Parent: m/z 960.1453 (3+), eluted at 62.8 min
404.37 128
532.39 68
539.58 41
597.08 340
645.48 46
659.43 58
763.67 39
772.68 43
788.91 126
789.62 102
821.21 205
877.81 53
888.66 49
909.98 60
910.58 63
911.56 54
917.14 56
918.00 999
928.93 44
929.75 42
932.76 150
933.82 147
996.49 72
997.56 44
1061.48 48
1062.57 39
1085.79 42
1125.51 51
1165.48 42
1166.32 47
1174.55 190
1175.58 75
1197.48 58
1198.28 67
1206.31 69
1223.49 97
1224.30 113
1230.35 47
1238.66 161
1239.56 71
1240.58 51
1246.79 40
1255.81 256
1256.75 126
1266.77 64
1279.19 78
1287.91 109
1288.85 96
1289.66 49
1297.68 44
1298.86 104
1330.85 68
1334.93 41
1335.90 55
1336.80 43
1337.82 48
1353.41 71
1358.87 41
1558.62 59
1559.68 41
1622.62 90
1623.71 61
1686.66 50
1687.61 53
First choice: (itraq8)-VQLK(itraq8)DM(ox)GEDLEC(cam)LC(cam)QIM(ox)R (0.99)
Calculated monoisotopic mass: 2877.4318 Da
Precursor mass error: -6.2 ppm
Observed mass: 2877.414 Da
Order taken from the database: M6-E8, C12-I16, M17-R18
Assignments: {"404.37": "b(1)", "532.39": "b(2)", "539.58": "b(4)^2", "597.08": "b(5)^2", "645.48": "b(3)", "763.67": "b(8)^2", "821.21": "b(9)^2", "877.81": "b(10)^2", "996.49": "y(7)", "997.56": "y(7) isotope", "1125.51": "y(8)", "1174.55": "y(16)^2", "1238.66": "y(9)", "1239.56": "y(9) isotope", "1279.19": "b(16)^2", "1686.66": "y(13)", "1687.61": "y(13) isotope"}

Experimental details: The sample was prepared from Rattus rattus. Sample conditions: material: INS-1E insulinoma cells; strain: INS-1E. enzyme=trypsin. The mass spectrometer used was LTQ Orbitrap Velos, with CID as the fragmentation method. Fragment masses are of low resolution, good to about 0.5 m/z.